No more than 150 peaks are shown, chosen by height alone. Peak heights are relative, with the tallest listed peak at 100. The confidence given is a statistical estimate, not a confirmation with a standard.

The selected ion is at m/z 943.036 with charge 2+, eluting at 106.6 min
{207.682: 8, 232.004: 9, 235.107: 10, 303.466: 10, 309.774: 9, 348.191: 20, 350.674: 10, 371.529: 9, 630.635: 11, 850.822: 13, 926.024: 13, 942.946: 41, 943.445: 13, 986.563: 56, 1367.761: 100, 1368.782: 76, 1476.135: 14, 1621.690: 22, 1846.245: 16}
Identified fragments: 235.107 [b2]; 348.191 [b3]; 986.563 [y9]; 1367.761 [y13]
First choice: SFIVAPGQVPTNTATLLR [0.60]; or none of these [0.40]
Neutral mass: 1884.057 Da

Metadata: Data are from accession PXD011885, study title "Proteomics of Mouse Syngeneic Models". The biological source of the sample is Mus musculus. Conditions of this sample: strain: MC38; tumor type: colorectal cancer; extract: membrane-enriched fraction. Digestion enzyme: trypsin. MS2 spectra: HCD, acquired on Q Exactive.